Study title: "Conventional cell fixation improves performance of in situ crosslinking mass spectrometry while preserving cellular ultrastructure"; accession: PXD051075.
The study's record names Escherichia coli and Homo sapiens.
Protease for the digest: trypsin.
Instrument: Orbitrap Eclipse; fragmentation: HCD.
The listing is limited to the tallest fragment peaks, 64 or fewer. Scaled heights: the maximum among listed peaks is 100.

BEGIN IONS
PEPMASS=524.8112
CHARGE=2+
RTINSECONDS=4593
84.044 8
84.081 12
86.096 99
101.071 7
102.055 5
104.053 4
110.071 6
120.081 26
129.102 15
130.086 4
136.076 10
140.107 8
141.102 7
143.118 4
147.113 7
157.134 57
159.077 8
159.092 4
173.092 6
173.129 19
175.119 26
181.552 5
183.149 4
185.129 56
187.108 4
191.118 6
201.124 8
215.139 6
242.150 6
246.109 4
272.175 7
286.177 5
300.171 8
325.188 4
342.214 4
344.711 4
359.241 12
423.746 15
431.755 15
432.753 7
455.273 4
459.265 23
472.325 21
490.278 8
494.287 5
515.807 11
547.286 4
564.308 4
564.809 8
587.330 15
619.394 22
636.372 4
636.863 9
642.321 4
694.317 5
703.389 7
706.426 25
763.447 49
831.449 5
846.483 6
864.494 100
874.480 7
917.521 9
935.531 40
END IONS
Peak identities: 175.119 (y1) | 359.241 (y2) | 472.325 (y3) | 619.394 (y4) | 706.426 (y5) | 763.447 (y6) | 864.494 (y7) | 432.753 (y7^2+) | 935.531 (y8) | 185.129 (b2) | 286.177 (b3) | 342.214 (y2-NH3) | 344.711 (y5-H2O^2+) | 846.483 (y7-H2O) | 423.746 (y7-H2O^2+) | 917.521 (y8-H2O) | 459.265 (y8-H2O^2+) | 325.188 (b4-H2O) | 157.134 (a2) | 515.807 (precursor-H2O^2+) | 159.077 (internal TG) | 173.092 (internal AT) | 246.109 (internal TGS) | 86.096 (L/I immonium) | 120.081 (F immonium)
Putative peptide: IATGSFLK[Propionyl]R, probability 90%
Modifications: propionylation on K8
Formula: C48H81N13O13
Theoretical neutral mass: 1047.6077 Da
Error: +0.2 ppm
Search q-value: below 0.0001
Protein's organism: Homo sapiens
Observed mass: 1047.608 Da